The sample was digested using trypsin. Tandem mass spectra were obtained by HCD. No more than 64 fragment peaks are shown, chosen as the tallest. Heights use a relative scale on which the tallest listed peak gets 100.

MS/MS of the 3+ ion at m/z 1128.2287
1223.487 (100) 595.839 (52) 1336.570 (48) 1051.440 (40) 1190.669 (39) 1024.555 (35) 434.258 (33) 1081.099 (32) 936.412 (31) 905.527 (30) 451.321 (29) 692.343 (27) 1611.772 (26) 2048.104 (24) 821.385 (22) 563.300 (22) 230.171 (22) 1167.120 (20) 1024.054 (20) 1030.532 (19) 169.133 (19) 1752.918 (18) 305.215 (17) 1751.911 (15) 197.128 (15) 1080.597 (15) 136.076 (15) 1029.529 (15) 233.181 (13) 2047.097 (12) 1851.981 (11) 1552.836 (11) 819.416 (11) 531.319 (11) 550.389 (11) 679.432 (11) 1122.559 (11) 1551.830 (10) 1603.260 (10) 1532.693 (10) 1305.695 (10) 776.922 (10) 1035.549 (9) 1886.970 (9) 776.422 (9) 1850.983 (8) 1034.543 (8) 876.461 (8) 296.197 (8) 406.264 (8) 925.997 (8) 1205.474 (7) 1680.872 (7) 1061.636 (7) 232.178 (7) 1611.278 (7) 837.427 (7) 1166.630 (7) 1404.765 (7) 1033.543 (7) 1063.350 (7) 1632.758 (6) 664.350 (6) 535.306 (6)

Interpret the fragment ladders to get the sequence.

At charge 3+, a precursor m/z of 1128.2287 gives a neutral mass of 3381.664 Da.

In the y series, reading runs from the C-terminus and begins at water plus a proton (19.018):
y1 451.321: +432.303 = K(+304.21)
y2 550.389: +99.068 = V
y3 679.432: +129.043 = E
y5 905.527: +226.095 = possibly E + P (order not shown)
y6 1061.636: +156.109 = R
y7 1190.669: +129.033 = E
y8 1305.695: +115.026 = D
y9 1404.765: +99.070 = V
y10 1551.830: +147.065 = F
y11 1680.872: +129.042 = E
y12 1751.911: +71.039 = A
y13 1850.983: +99.072 = V
y15 2047.097: +196.114 = possibly P + V (order not shown)
Delta (MH+ - last y): 1335.57 = unidentified residues

b ladder, read from the N-terminal end, beginning with a proton (1.007):
b1 434.258: +433.251 = E with the terminal +304.21
b2 563.300: +129.042 = E
b3 692.343: +129.043 = E
b4 821.385: +129.042 = E
b5 936.412: +115.027 = D
b6 1051.440: +115.028 = D
b8 1223.487: +172.047 = possibly D + G (order not shown)
b9 1336.570: +113.083 = L/I
b11 1532.693: +196.123 = possibly P + V (order not shown)

Sequence with mass gaps: [TMTpro]-EEEEDD(172.047 Da)L(196.123 Da)VAEFVDER(226.095 Da)EVK[TMTpro]. L = Leu or Ile.

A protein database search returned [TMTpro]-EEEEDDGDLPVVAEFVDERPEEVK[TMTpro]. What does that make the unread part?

GD weighs 172.048, for the gap of 172.047.
PV weighs 196.121, for the gap of 196.123.
PE weighs 226.095, for the gap of 226.095.
Peptide mass: 3381.660 Da (calculated).

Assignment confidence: 99%
Fragment ions: b8 (1223.487), y7^2+ (595.839), b9 (1336.570), b6 (1051.440), y7 (1190.669), y15^2+ isotope (1024.555), b1 (434.258), y16^2+ isotope (1081.099), b5 (936.412), y5 (905.527), y1 (451.321), b3 (692.343), y15 isotope (2048.104), b4 (821.385), b2 (563.300), y15^2+ (1024.054), PV-CO internal (169.133), y12 isotope (1752.918), intact tag (305.215), y12 (1751.911), PV internal (197.128), y16^2+ (1080.597), y15 (2047.097), y13 isotope (1851.981), y10 isotope (1552.836), y6^2+ (531.319), y2 (550.389), y3 (679.432), parent-NH3^3+ (1122.559), y10 (1551.830), b11 (1532.693), y8 (1305.695), y10^2+ isotope (776.922), y10^2+ (776.422), y13 (1850.983), y12^2+ (876.461), PVV internal (296.197), a1 (406.264), y13^2+ (925.997), b8-H2O (1205.474), y11 (1680.872), y6 (1061.636), y18^2+ (1166.630), y9 (1404.765), a3 (664.350), a2 (535.306)